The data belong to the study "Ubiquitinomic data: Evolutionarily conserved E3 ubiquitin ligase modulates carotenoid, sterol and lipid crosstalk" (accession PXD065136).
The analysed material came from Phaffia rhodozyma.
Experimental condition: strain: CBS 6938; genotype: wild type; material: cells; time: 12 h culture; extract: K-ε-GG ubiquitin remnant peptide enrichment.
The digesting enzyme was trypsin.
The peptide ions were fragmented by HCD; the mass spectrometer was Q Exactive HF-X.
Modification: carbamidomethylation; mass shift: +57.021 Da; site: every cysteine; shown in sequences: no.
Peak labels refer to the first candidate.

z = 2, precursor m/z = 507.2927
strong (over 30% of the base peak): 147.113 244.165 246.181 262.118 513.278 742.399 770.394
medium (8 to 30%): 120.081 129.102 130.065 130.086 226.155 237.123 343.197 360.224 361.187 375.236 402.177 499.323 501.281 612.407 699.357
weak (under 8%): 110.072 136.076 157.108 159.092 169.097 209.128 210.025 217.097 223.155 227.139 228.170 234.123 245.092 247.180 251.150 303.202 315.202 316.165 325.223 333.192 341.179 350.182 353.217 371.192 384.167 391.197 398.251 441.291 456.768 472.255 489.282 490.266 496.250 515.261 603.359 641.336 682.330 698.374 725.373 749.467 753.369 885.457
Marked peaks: 110.07 Imm-H, 129.10 y1-H2O, 130.09 y1-NH3, 136.08 Imm-Y, 147.11 y1, 228.17 y2-H2O, 237.12 a2, 246.18 y2, 303.20 y3, 353.22 internal PVGV, 375.24 y7^2+, 384.17 b3-H2O, 402.18 b3, 456.77 y8^2+, 499.32 y5, 515.26 b4, 612.41 y6, 749.47 y7
Leading candidate: TYHLPVGVK
Conf.: confident
Mods: none | Molecular formula: C48H76N12O12 | Mass error: +0.3 ppm | Matched intensity: 28% | Backbone bonds with an ion: 7 of 8 | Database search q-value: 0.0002 | Protein: ER membrane protein complex subunit 1 (A0A0F7SGE8)
Apparently also in the isolation window: RGALDWAPK, 2+, precursor 507.28. Ions: 244.17 y2, 315.20 y3, 398.25 b4, 501.28 y4, 513.28 b5, 699.36 b6, 770.39 b7